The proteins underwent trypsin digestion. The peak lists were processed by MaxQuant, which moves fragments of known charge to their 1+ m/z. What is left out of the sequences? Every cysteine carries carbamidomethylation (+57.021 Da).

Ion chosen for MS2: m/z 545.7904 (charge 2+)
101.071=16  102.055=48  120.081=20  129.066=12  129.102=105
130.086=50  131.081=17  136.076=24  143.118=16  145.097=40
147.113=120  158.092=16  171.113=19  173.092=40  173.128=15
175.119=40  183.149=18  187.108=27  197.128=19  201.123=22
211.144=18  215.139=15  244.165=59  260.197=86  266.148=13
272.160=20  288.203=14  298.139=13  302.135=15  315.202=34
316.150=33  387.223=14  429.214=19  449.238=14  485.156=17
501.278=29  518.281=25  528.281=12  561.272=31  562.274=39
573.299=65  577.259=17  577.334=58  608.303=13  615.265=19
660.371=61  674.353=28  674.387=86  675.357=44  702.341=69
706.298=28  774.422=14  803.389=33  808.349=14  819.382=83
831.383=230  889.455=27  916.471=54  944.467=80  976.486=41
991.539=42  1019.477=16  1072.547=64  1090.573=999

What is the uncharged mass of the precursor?
Using (m/z − 1.00728) × 2, the mass is 1089.566 Da.

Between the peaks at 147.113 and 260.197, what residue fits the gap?
Gap: 113.084 | Match: leucine or isoleucine (L/I) | Residue mass: 113.084

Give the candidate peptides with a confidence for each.
RTSLDEELK
ID confidence: good, 95%

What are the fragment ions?
147.113 (y1 +K), 260.197 (y2 +L), 518.281 (y4 +EE), 573.299 (b5), 702.341 (b6 +E), 831.383 (b7 +E), 944.467 (b8 +L), 129.102 (y1-H2O), 130.086 (y1-NH3), 803.389 (a7), 916.471 (a8), 1090.573 (precursor), 298.139 (SLD-H2O internal), 316.150 (SLD internal), 102.055 (imm. E)

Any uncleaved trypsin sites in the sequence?
After R1; 1 in total.

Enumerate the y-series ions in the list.
y1, y2 and y4.